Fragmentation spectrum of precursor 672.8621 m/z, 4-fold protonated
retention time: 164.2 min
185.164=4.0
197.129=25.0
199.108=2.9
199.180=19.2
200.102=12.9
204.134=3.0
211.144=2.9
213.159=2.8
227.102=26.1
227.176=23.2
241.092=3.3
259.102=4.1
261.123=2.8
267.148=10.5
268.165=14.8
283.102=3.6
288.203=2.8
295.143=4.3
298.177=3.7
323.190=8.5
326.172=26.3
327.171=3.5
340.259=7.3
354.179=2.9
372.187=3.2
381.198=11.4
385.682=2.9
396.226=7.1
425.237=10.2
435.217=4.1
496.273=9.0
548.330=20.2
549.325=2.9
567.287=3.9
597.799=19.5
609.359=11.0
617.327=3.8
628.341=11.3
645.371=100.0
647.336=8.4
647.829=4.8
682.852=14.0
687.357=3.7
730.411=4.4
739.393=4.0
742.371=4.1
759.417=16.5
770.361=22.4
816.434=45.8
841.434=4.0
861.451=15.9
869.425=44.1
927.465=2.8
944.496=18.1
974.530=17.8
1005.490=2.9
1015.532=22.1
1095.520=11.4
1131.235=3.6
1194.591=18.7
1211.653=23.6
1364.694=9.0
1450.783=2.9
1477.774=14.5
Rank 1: SRHPYEVPEVVALPVAQGNPPYLR
Reliability: very strong
Modified residues: none; Molecular formula: C123H190N34O34; Calculated mass: 2687.4184 Da; Precursor mass error: +0.3 ppm; Cleavages seen: 14 of 23; From protein: CutA divalent cation tolerance homolog (A0A674GI39); Position in protein: 130-153; Species: Taeniopygia guttata; Residues whose order the peaks leave open: S1-H3, P4-E6, P8-E9, P14-V15, P20-Y22, L23-R24
Ions assigned:
185.164=4.0 (n/a)
197.129=25.0 (internal VP)
199.108=2.9 (internal PE-28)
199.180=19.2 (n/a)
200.102=12.9 (internal AQ)
204.134=3.0 (n/a)
211.144=2.9 (internal LP)
213.159=2.8 (n/a)
227.102=26.1 (internal PE)
227.176=23.2 (n/a)
241.092=3.3 (n/a)
259.102=4.1 (n/a)
261.123=2.8 (internal PY)
267.148=10.5 (n/a)
268.165=14.8 (internal PVA)
283.102=3.6 (n/a)
288.203=2.8 (y2)
295.143=4.3 (n/a)
298.177=3.7 (n/a)
323.190=8.5 (y5(2+))
326.172=26.3 (internal EVP)
327.171=3.5 (n/a)
340.259=7.3 (n/a)
354.179=2.9 (n/a)
372.187=3.2 (n/a)
381.198=11.4 (b3)
385.682=2.9 (b6(2+))
396.226=7.1 (internal PVAQ)
425.237=10.2 (internal VPEV)
435.217=4.1 (b7(2+))
496.273=9.0 (internal PEVVA)
548.330=20.2 (n/a)
549.325=2.9 (n/a)
567.287=3.9 (internal PVAQGN)
597.799=19.5 (b10(2+))
609.359=11.0 (internal PEVVAL)
617.327=3.8 (n/a)
628.341=11.3 (y5-17)
645.371=100.0 (y5)
647.336=8.4 (b11(2+))
647.829=4.8 (n/a)
682.852=14.0 (b12(2+))
687.357=3.7 (n/a)
730.411=4.4 (n/a)
739.393=4.0 (b13(2+))
742.371=4.1 (n/a)
759.417=16.5 (y6)
770.361=22.4 (b6)
816.434=45.8 (y7)
841.434=4.0 (a7)
861.451=15.9 (n/a)
869.425=44.1 (b7)
927.465=2.8 (y8-17)
944.496=18.1 (y8)
974.530=17.8 (n/a)
1005.490=2.9 (n/a)
1015.532=22.1 (y9)
1095.520=11.4 (b9)
1131.235=3.6 (n/a)
1194.591=18.7 (b10)
1211.653=23.6 (y11)
1364.694=9.0 (b12)
1450.783=2.9 (n/a)
1477.774=14.5 (b13)

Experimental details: Derived from Taeniopygia guttata. The sample: run type: fraction series; extract: RIPA buffer protein extract, SDS-PAGE in-gel tryptic digest. Proteins were proteolysed with trypsin. Instrument and fragmentation method: Q Exactive, HCD.